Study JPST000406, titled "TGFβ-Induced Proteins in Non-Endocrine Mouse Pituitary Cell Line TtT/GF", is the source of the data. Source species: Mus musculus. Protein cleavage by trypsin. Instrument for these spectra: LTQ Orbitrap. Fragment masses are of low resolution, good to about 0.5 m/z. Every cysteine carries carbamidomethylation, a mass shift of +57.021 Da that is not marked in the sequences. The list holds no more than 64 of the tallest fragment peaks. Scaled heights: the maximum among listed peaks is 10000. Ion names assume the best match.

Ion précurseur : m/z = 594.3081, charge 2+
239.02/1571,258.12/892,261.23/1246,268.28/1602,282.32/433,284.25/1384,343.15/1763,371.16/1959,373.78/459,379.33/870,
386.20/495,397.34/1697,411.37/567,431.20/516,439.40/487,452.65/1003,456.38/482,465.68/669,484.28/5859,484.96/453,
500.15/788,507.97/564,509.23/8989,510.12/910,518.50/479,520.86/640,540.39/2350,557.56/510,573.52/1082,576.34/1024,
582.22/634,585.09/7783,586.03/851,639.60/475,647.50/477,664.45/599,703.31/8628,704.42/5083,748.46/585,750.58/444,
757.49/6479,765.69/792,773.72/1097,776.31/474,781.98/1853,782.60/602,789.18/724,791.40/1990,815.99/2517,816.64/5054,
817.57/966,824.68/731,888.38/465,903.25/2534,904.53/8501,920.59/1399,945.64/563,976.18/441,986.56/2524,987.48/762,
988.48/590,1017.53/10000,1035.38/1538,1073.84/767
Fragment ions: y8 at 1017.53, y8++ at 509.23, y7 at 904.53, p-H2O++ at 585.09, y6 at 757.49, y4 at 484.28, b7 at 791.40, y3 at 397.34, y2 at 268.28, b9 at 1035.38, b8 at 920.59, b3 at 284.25, y7++ at 452.65, y6++ or y3-H2O at 379.33, b4 at 431.20
Best match: AVLFCLSEDK(+6) 99%
Mods: a heavy SILAC label on K10
Formula: C46[13C]6H84N12O17S
Theoretical neutral mass: 1186.5999 Da
Backbone bonds with an ion: 7 of 9
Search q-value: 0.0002
Source protein: Cofilin-1 (Cfl1, P18760)
Position in protein: 35-44
Species: Mus musculus